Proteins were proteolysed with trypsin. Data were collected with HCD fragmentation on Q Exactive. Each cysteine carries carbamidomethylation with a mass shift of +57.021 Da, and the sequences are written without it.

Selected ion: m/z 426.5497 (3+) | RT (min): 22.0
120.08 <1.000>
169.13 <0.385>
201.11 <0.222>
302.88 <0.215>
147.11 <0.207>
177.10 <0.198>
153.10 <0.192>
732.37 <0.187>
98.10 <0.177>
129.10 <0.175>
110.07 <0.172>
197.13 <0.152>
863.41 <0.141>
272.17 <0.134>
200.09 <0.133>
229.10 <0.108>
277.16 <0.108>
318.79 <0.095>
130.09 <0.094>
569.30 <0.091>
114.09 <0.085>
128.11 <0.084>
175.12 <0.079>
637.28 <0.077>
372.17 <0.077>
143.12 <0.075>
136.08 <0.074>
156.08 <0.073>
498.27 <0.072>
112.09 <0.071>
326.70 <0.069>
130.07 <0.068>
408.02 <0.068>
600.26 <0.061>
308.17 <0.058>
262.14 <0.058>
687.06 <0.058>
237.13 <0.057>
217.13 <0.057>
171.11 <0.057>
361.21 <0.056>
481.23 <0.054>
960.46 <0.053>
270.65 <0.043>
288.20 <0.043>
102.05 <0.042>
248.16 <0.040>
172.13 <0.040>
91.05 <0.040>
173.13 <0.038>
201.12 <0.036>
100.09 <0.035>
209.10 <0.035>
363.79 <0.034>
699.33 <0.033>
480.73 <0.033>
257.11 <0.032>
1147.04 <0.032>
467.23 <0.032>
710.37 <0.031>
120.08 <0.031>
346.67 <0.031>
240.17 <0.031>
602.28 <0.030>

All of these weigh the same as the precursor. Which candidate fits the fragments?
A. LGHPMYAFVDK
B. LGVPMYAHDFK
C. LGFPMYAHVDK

LGFPMYAHVDK, labeled C. Per candidate, the matched b and y ions number 6 for A, 4 for B and 10 for C.

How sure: 0.99
Assignments: 110.07: H immonium, 120.08: F immonium, 129.10: y1-18, 130.09: y1-17, 136.08: Y immonium, 143.12: a2, 147.11: y1, 153.10: b2-18, 171.11: b2, 201.11: int PM-28, 209.10: int AH, 229.10: int PM, 237.13: int HV, 262.14: y2, 308.17: int AHV, 361.21: y3, 372.17: int YAH, 480.73: y8^2, 481.23: y4-17, 498.27: y4, 569.30: y5, 600.26: int PMYAH, 699.33: int PMYAHV, 732.37: y6, 863.41: y7, 960.46: y8